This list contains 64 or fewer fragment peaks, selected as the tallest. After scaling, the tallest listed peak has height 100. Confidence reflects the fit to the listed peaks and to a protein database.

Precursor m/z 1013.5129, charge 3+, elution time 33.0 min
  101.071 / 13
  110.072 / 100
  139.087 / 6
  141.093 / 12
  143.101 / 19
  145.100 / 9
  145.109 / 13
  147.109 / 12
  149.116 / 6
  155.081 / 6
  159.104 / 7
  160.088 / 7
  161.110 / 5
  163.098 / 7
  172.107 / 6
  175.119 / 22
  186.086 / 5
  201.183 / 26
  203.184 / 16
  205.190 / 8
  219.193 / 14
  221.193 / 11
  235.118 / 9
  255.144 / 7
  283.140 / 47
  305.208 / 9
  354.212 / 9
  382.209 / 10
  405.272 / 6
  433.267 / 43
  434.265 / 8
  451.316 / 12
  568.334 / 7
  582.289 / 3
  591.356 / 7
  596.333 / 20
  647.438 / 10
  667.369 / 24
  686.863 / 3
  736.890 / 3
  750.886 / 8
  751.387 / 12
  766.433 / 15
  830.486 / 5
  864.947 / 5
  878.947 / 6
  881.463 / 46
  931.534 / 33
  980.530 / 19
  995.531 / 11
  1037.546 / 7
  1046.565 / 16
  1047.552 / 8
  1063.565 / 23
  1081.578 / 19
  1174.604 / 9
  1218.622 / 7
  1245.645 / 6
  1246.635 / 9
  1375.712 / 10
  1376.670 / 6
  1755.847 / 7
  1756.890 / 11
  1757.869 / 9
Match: (+304.21)-QYAVDVTHPGQVEAENTGVM(+15.99)GVFLR via the M+1 peak (80%) or (+304.21)-QYAVDVTHPGQVEAEN(+0.98)TGVM(+15.99)GVFLR (10%)
Deamidation and a 13C precursor both add about 1 Da.
Protein: Probable phosphoketolase (MAE_34870, B0JMM4) | Taxon: Microcystis aeruginosa | Observed mass: 3037.517 Da (M+1 peak)
What each peak is, taking the likeliest candidate: 175.119 = y1 | 591.356 = y5 | 995.531 = y9 | 433.267 = b1 | 596.333 = b2 | 667.369 = b3 | 766.433 = b4 | 881.463 = b5 | 980.530 = b6 | 1081.578 = b7 | 1218.622 = b8 | 686.863 = b10^2 | 750.886 = b11^2 | 864.947 = b13^2 | 830.486 = y8-CH4SO | 931.534 = y9-CH4SO | 1063.565 = b7-H2O | 405.272 = a1 | 568.334 = a2 | 155.081 = int PG | 186.086 = int GQ | 235.118 = int HP | 283.140 = int PGQ | 382.209 = int PGQV | 582.289 = int PGQVEA | 101.071 = imm Q | 110.072 = imm H | 751.387 = b11^2 M+1

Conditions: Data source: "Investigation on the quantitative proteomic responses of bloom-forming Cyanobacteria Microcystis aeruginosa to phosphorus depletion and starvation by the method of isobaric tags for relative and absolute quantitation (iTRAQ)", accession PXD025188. This sample is of Microcystis aeruginosa origin. Sample conditions: strain: FACHB-905; material: cells; medium: BG-11 with varied phosphorus; time: 7 days; mixed conditions: phosphorus 5.4 mg/L (2 replicates), 0.054 mg/L (3 replicates), 0 mg/L (3 replicates); fraction: SCX fraction 7. Proteins were subjected to digestion with trypsin. These are HCD spectra acquired on Q Exactive HF.